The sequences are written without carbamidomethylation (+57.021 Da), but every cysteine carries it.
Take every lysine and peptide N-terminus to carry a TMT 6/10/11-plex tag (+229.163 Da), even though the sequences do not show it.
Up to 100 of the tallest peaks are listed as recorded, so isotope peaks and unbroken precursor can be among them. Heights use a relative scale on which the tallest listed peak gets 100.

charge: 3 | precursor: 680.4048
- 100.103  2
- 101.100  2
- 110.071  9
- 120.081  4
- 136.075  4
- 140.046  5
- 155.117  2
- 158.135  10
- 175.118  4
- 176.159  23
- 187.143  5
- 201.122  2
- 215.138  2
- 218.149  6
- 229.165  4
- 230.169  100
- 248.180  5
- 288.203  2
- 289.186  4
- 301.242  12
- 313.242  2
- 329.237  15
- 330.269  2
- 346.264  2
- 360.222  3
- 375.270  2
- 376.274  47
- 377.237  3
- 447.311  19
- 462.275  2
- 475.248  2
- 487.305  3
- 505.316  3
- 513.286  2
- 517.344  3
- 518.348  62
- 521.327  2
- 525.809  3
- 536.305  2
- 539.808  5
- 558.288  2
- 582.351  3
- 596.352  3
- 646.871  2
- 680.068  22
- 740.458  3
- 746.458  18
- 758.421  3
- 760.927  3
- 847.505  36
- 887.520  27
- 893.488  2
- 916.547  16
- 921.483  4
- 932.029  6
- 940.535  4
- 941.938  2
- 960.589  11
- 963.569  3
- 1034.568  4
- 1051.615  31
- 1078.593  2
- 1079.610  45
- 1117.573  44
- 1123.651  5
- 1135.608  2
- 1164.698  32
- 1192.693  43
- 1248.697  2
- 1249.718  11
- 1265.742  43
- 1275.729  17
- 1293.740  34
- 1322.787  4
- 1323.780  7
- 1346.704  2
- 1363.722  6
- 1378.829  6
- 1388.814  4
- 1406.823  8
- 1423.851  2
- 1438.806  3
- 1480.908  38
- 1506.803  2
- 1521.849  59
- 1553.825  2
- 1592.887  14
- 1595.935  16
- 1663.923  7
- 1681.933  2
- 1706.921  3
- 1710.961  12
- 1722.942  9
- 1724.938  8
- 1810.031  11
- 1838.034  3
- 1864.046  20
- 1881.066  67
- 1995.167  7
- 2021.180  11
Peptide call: VDDKYITIDAAK
Posterior probability: 0.99
Mods: only the fixed ones
Chemical formula: C84[13C]12H158N17[15N]3O27
Calculated monoisotopic mass: 2038.1919 Da
Mass error: +0.3 ppm
Bond coverage: 11 of 11
Measured neutral mass: 2038.193 Da
Interpreted peaks: 136.075: Y immonium; 187.143: int(IT-CO); 215.138: int(IT); 230.169: whole tag; 301.242: a1; 329.237: b1; 376.274: y1; 447.311: y2; 518.348: y3; 521.327: int(KY); 746.458: y5; 847.505: y6; 916.547: b4; 960.589: y7; 1051.615: a5; 1079.610: b5; 1123.651: y8; 1164.698: a6; 1192.693: b6; 1265.742: a7; 1275.729: b7-H2O; 1293.740: b7; 1378.829: a8; 1388.814: b8-H2O; 1406.823: b8; 1480.908: y9; 1521.849: b9; 1592.887: b10; 1595.935: y10; 1663.923: b11; 1710.961: y11

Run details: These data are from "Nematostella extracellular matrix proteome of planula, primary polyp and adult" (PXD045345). Sampled organism(s): Nematostella vectensis. Recorded for this sample: material: decellularized mesoglea (extracellular matrix). Peptides were generated by digestion with trypsin. Spectra were acquired on Q Exactive.